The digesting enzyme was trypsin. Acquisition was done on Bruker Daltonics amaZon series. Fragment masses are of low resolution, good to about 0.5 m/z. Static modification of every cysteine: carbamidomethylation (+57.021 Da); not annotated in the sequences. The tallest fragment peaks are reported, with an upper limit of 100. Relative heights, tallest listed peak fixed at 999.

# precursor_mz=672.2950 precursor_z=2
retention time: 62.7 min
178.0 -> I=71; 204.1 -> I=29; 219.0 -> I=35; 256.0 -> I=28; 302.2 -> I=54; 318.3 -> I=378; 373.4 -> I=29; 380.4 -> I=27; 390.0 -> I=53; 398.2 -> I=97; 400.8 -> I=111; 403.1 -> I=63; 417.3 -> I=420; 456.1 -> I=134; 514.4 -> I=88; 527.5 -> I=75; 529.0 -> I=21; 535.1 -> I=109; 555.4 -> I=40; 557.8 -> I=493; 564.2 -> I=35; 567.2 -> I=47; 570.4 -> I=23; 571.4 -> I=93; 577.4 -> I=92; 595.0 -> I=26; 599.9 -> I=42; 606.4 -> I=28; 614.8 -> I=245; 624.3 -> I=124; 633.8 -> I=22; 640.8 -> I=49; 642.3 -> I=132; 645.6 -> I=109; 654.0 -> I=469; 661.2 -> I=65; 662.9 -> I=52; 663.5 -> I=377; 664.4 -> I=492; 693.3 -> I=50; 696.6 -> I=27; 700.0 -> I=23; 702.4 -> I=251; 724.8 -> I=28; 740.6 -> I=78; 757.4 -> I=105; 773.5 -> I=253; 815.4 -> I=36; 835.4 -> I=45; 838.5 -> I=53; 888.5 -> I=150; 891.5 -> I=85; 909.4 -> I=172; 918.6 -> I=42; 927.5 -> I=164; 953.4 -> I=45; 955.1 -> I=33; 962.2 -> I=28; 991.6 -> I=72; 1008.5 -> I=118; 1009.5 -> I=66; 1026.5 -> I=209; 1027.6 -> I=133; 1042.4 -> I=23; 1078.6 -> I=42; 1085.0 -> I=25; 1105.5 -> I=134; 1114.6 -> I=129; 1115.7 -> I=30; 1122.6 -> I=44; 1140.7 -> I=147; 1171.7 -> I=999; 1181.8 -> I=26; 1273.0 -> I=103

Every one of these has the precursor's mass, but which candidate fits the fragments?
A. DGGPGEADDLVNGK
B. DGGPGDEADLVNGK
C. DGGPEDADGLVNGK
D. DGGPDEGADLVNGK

Final answer: C, DGGPEDADGLVNGK. Ion types: b and y; matched: 12 for A, 11 for B, 17 for C and 13 for D.

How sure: almost certain, 99%
Assignments:
- y2+, 204.1
- y3+, 318.3
- y4+, 417.3
- b5+, 456.1
- y11++, 557.8
- y6-NH3+, 570.4
- b6+, 571.4
- y12-H2O++, 577.4
- y13++, 614.8
- b7-H2O+, 624.3
- b7+, 642.3
- precursor-H2O++, 663.5
- y7+, 702.4
- b8+, 757.4
- y8+, 773.5
- y9+, 888.5
- b10-H2O+, 909.4
- b10+, 927.5
- b11-H2O+, 1008.5
- b11-H2O+ isotope, 1009.5
- b11+, 1026.5
- b11+ isotope, 1027.6
- y11+, 1114.6
- y11+ isotope, 1115.7
- b12-H2O+, 1122.6
- b12+, 1140.7
- y12+, 1171.7